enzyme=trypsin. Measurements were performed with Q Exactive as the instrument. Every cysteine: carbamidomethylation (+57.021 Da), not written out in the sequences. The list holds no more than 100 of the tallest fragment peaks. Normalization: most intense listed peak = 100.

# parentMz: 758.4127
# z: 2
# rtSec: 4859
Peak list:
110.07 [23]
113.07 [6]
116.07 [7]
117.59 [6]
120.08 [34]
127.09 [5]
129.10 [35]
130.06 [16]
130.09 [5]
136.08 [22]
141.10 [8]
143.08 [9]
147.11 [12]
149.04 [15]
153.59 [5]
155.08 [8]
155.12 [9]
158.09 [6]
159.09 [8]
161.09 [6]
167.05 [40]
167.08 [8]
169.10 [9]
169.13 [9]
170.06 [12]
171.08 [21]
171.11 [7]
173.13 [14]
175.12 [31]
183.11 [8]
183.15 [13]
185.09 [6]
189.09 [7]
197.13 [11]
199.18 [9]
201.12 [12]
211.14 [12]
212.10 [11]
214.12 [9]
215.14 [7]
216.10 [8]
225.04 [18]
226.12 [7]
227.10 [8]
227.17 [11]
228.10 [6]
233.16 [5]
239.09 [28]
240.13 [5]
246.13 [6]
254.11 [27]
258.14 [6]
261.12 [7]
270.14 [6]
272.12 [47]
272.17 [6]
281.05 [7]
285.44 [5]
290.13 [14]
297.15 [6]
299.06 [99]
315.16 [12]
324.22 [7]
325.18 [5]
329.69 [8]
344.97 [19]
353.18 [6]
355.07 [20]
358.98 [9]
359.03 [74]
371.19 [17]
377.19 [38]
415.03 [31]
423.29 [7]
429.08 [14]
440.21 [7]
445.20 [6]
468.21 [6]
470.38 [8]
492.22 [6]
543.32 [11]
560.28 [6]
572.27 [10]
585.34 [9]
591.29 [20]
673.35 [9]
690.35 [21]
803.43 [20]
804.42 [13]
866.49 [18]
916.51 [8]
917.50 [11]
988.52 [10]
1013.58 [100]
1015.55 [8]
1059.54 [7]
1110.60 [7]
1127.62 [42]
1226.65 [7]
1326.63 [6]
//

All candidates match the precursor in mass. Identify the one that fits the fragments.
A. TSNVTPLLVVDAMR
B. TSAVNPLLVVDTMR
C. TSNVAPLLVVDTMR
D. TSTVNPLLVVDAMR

Answer: D
The matched b and y ions number 8 for A, 2 for B, 2 for C and 10 for D.

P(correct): 99%
Fragment assignments: y1 = 175.12; y3 = 377.19; y4 = 492.22; y5 = 591.29; y6 = 690.35; y7 = 803.43; y9 = 1013.58; y10 = 1127.62; b2 = 189.09; b3 = 290.13; y1-NH3 = 158.09; y10-NH3 = 1110.60; b2-H2O = 171.08; b3-H2O = 272.12; b4-H2O = 371.19; a2 = 161.09; internal TVN-H2O = 297.15; internal TVN = 315.16; internal PLL = 324.22; internal NPL = 325.18; internal PLLV = 423.29